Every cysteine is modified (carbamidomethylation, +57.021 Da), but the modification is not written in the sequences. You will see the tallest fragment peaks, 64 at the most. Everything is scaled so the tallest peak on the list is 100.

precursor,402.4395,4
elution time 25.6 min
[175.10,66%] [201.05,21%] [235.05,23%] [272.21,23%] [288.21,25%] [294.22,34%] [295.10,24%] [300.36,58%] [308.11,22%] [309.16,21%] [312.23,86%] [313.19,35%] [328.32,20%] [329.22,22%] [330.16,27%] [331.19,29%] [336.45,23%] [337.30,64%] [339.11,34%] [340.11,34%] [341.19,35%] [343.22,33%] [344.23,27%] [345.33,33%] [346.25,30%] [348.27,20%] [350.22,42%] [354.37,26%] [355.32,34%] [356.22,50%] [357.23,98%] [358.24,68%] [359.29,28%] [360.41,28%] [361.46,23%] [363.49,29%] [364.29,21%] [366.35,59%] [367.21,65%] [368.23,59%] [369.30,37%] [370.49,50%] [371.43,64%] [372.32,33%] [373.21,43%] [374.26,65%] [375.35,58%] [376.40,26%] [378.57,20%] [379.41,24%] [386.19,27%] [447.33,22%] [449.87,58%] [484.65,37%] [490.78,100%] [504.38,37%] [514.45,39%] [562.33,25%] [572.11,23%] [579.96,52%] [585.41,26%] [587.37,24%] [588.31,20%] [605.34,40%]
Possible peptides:
1. HPETDEARFPDHR | 99%
PTMs: none | Calculated monoisotopic mass: 1605.7284 Da | Precursor error: +0.3 ppm | Explained intensity: 13% | Bonds covered: 6 of 12 | Precursor neutral mass: 1605.729 Da
Explained peaks:
- y2, 312.23
- y1, 175.10
- y7(2+), 449.87
- y8(2+), 514.45
- b6(2+), 355.32
- b2, 235.05
- y9(2+), 572.11

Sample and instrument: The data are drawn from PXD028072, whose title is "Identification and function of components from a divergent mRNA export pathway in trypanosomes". Source organism: Trypanosoma cruzi Dm28c. Sample details: strain: Dm28c; genotype: wild type. Enzyme: trypsin. Instrument: LTQ Orbitrap XL ETD. Fragments were measured at unit resolution, so match them within 0.5 m/z.